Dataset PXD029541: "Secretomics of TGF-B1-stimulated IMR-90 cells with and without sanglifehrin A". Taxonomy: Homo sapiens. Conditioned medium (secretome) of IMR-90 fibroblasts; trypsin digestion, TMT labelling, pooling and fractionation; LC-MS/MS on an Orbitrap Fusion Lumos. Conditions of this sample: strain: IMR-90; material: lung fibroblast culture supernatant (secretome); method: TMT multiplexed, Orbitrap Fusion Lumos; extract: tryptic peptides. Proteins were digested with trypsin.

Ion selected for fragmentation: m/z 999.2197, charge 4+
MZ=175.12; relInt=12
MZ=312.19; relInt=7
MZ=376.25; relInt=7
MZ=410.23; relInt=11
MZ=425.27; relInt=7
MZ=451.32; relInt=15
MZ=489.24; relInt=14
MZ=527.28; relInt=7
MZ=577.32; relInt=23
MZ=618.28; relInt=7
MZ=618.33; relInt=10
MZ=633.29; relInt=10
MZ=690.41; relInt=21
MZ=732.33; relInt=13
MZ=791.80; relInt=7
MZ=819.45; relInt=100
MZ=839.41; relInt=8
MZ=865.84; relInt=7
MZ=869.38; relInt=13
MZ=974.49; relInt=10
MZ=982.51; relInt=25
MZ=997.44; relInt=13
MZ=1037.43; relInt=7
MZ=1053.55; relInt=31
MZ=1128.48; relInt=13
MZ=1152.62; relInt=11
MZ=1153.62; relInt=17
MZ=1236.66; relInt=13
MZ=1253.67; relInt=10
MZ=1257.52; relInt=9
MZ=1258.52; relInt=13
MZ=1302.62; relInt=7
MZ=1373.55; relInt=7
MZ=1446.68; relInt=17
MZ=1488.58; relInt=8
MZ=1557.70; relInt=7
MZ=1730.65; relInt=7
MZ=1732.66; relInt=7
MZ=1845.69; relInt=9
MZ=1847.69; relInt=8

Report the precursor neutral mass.
Subtract 1.00728 from the m/z and multiply the result by 4: 3992.850 Da.

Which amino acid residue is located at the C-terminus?
Arginine, symbol R.

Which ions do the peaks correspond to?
[(175.12, "y1 +R"), (489.24, "y4 +GQE"), (618.28, "y5 +E"), (732.33, "y6 +N"), (869.38, "y7 +H"), (997.44, "y8 +Q"), (1128.48, "y9 +M"), (1257.52, "y10 +E"), (1730.65, "y14"), (865.84, "y14++"), (1845.69, "y15 +D"), (577.32, "b3 +(+304.21)-SQG"), (690.41, "b4 +L"), (819.45, "b5 +E"), (982.51, "b6 +Y"), (1053.55, "b7 +A"), (1152.62, "b8 +V"), (1253.67, "b9 +T"), (1258.52, "y10 isotope")]

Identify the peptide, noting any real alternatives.
(+304.21)-SQGLEYAVTIEDLQALLDNEDDEMQHNEGQER
Certainty: very high
Alternatives: none

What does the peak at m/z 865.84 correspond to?
At m/z 865.84 the ion is y14++, which denotes the last 14 residues (NEDDEMQHNEGQER), charge 2+.

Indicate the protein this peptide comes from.
Carboxypeptidase A4 (CPA4, Q9UI42), residues 82 to 113.